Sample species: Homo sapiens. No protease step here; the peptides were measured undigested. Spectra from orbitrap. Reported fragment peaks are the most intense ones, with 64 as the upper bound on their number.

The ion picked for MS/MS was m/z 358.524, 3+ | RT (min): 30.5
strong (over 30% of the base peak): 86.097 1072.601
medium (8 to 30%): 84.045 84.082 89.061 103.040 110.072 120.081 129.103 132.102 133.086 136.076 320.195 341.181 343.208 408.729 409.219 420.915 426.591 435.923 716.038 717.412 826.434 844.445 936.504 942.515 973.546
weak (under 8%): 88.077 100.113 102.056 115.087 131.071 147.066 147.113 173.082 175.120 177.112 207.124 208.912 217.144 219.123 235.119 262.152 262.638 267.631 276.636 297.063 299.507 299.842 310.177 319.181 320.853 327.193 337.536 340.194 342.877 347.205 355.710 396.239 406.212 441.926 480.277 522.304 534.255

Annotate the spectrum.
86.10 (imm(L/I)); 110.07 (imm(H)); 120.08 (imm(F)); 175.12 (y1+); 262.15 (y2+); 267.63 (b5-H2O++); 276.64 (b5++); 409.22 (y3+); 522.30 (y4+); 534.26 (b5-H2O+); 936.50 (y8+)

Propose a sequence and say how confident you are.
1. HRNGSLFSR | very strong, 99%

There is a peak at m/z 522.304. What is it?
m/z 522.304 represents y4+, namely the last 4 residues (LFSR), charge 1+.